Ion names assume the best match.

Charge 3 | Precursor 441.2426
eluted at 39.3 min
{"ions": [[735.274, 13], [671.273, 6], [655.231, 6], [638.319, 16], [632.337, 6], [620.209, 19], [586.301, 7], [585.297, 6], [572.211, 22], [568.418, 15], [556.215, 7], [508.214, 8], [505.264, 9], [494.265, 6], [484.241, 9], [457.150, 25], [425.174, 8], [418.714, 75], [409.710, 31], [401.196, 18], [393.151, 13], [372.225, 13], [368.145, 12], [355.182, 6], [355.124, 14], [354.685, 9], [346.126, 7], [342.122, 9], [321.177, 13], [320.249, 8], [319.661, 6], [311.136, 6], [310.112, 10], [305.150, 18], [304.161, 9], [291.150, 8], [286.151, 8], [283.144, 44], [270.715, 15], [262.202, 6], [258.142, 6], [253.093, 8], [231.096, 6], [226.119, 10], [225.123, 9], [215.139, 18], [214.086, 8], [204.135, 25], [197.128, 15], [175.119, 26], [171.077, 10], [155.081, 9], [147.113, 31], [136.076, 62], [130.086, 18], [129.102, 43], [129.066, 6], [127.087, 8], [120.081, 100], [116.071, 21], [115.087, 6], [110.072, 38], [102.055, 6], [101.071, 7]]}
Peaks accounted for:
y1 147.113
y2 204.135
y3 355.124
y7 655.231
b2 2+ 129.102
b5 568.418
y1-NH3 130.086
Possible identities:
#1 KKLVVVGDGAC(+47.98)GK, probability 0.40
Precursor neutral mass: 1320.706 Da

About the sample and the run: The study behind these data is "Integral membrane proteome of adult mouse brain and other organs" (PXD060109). The biological source of the sample is Mus musculus. Experimental condition: genotype: wild type; material: forebrain; extract: integral membrane fraction (carbonate-extracted); time: adult. Digestion was done with trypsin.